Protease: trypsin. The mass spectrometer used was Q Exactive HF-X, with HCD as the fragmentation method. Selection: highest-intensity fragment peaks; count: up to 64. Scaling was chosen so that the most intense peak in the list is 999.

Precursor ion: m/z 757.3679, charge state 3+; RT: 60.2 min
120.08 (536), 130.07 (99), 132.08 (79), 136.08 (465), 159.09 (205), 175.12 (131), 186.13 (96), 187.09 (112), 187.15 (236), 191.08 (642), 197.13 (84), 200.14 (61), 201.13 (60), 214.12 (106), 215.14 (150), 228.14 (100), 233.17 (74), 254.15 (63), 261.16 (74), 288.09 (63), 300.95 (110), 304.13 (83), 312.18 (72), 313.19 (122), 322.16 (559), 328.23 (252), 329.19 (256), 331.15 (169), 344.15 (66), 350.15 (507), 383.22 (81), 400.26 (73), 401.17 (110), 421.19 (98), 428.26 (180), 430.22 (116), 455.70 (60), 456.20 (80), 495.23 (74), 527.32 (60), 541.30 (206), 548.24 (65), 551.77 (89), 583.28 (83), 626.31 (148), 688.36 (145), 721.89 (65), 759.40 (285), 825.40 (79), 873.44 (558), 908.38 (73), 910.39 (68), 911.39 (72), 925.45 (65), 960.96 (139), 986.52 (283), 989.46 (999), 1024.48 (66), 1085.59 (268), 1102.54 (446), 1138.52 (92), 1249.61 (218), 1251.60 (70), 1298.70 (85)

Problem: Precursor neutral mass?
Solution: With 1.00728 as the proton mass, (m/z − 1.00728) × 3 = 2269.082 Da.

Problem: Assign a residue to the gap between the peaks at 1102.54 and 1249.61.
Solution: Here the gap is 147.07, a match for phenylalanine (F) with its residue mass of 147.07.

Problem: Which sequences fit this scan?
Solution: YWASLGDDLFIN[Deamidated]DAFGTAHR (prob. 0.95)

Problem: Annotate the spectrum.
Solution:
  175.12 y1
  312.18 y2
  383.22 y3
  541.30 y5
  688.36 y6
  759.40 y7
  989.46 y9
  495.23 y9++
  1102.54 y10
  551.77 y10++
  1249.61 y11
  825.40 y15++
  925.45 y17++
  960.96 y18++
  350.15 b2
  421.19 b3
  908.38 b8
  322.16 a2
  201.13 int SL
  233.17 int LF-CO
  261.16 int LF
  288.09 int GDD
  329.19 int ASLG
  344.15 int DDL
  401.17 int LGDD
  120.08 imm(F)
  136.08 imm(Y)
  159.09 imm(W)

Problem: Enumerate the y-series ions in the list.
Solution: y1, y2, y3, y5, y6, y7, y9, y10, y11, y15, y17 and y18.